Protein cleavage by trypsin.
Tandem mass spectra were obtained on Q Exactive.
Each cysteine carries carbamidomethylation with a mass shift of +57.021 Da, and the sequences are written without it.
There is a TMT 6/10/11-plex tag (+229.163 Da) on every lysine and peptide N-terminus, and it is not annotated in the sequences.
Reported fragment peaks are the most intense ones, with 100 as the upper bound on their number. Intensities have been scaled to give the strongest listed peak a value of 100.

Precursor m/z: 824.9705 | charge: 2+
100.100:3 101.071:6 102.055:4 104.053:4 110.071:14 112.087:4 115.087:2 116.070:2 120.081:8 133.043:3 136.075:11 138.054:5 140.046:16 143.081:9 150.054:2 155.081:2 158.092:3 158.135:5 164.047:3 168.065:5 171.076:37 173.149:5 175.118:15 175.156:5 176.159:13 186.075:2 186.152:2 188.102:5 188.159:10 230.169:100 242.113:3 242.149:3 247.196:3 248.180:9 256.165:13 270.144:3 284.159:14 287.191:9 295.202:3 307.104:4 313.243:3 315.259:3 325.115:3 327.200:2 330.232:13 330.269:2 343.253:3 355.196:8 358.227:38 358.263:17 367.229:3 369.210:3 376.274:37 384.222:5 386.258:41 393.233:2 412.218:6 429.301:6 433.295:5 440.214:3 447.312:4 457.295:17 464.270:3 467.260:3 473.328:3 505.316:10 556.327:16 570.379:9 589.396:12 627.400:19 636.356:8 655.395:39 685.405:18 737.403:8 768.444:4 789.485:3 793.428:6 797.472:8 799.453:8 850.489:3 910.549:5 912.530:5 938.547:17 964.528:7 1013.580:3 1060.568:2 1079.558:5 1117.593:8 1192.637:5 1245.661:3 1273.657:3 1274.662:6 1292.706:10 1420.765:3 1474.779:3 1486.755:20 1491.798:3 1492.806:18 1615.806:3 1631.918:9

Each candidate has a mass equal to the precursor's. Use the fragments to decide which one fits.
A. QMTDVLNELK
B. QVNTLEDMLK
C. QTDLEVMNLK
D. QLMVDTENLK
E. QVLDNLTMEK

E, i.e. QVLDNLTMEK. Matched b and y ions by option: 3 for A, 5 for B, 3 for C, 3 for D and 16 for E.

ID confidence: firm
Peak annotations: 101.071 immonium Q, 102.055 immonium E, 104.053 immonium M, 230.169 intact tag, 330.232 a1, 358.227 b1, 358.263 y1-H2O, 376.274 y1, 429.301 a2, 457.295 b2, 505.316 y2, 570.379 b3, 636.356 y3, 685.405 b4, 737.403 y4, 799.453 b5, 850.489 y5, 912.530 b6, 964.528 y6, 1013.580 b7, 1079.558 y7, 1192.637 y8, 1245.661 a9, 1273.657 b9